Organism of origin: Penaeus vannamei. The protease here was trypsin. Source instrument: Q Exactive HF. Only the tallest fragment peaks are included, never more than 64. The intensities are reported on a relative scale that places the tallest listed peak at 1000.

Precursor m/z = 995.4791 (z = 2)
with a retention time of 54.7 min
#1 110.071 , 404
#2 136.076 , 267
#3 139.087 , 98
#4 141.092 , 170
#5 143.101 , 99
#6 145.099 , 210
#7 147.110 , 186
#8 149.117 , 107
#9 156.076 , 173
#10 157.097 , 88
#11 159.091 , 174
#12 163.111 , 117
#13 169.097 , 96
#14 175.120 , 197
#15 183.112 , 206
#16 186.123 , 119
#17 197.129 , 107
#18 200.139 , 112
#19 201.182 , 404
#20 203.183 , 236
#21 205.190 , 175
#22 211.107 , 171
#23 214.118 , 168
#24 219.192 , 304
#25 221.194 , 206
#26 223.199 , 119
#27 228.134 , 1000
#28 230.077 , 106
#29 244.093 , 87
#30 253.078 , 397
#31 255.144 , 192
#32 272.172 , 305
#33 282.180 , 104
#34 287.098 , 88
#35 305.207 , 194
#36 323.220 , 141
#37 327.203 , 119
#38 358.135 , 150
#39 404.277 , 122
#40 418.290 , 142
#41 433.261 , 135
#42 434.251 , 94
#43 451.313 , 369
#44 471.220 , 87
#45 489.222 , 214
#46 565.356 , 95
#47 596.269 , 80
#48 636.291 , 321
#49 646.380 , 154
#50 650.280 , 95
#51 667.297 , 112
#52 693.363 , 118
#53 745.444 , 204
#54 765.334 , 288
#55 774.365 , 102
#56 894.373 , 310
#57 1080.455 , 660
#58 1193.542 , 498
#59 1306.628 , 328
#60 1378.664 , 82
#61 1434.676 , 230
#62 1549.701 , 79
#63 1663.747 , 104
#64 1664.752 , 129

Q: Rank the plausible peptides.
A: LNVNDGALLWEEFGC[Carbamidomethyl]PR
Assignment confidence: very strong, 99%
Competing matches: -

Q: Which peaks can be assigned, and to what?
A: 175.120 is y1, 272.172 is y2, 489.222 is y4, 636.291 is y5, 765.334 is y6, 894.373 is y7, 1080.455 is y8, 1193.542 is y9, 1306.628 is y10, 1434.676 is y12, 1549.701 is y13, 1663.747 is y14, 228.134 is b2, 327.203 is b3, 255.144 is y2-NH3, 211.107 is b2-NH3, 596.269 is b6-NH3, 667.297 is b7-NH3, 200.139 is a2, 186.123 is NV-CO internal, 214.118 is NV internal, 230.077 is ND internal, 244.093 is DGA internal, 287.098 is NDG internal, 358.135 is NDGA internal, 159.091 is imm W, 1664.752 is y14 isotope

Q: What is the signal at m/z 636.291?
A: Ion: y5. m/z: 636.291. Corresponds to the last 5 residues (FGCPR), charge 1+.